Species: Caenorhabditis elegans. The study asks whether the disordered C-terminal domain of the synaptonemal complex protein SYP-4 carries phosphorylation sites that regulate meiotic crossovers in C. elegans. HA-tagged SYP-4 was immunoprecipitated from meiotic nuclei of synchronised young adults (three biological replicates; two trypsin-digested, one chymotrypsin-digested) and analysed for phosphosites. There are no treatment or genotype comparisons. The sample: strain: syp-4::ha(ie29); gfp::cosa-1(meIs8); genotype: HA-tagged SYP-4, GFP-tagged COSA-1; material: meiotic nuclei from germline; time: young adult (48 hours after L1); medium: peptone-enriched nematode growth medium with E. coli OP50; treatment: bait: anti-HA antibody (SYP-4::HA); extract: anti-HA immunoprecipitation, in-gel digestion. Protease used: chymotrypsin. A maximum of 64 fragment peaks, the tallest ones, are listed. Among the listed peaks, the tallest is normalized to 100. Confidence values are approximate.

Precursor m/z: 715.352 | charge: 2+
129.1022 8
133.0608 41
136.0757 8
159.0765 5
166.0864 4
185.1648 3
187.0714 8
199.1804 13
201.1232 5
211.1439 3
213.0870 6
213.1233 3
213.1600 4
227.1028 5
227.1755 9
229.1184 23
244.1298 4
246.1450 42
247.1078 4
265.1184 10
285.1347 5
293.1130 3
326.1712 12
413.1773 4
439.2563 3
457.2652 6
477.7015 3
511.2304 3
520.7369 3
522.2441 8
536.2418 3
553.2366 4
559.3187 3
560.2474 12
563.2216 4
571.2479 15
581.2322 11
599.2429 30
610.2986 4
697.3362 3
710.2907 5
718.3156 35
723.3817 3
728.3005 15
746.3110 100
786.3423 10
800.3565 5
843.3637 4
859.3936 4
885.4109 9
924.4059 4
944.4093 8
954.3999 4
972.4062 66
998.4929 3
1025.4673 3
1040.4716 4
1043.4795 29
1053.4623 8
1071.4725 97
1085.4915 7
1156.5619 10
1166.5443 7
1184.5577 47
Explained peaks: 133.0608 is y_1; 246.1450 is y_2; 187.0714 is b_2; 599.2429 is b_6; 746.3110 is b_7; 843.3637 is b_8; 972.4062 is b_9; 1071.4725 is b_10; 536.2418 is b_10^2; 1184.5577 is b_11; 229.1184 is y_2-NH3; 581.2322 is b_6-H2O; 728.3005 is b_7-H2O; 413.1773 is b_8-H2O^2; 954.3999 is b_9-H2O; 477.7015 is b_9-H2O^2; 1053.4623 is b_10-H2O; 1166.5443 is b_11-H2O; 159.0765 is a_2; 571.2479 is a_6; 718.3156 is a_7; 944.4093 is a_9; 1043.4795 is a_10; 1156.5619 is a_11; 185.1648 is internal VI-CO; 199.1804 is internal IL-CO; 213.1600 is internal VI; 227.1028 is internal PE; 227.1755 is internal IL; 285.1347 is internal HF; 326.1712 is internal PEV; 439.2563 is internal PEVI; 511.2304 is internal HFPE
Shortlist:
  GESTSHFPEVILN: 0.98
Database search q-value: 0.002
Protein match: Brix domain-containing protein F44G4.1 (F44G4.1, P54073)
Residues: 271-283
Termini: one end was not made by the enzyme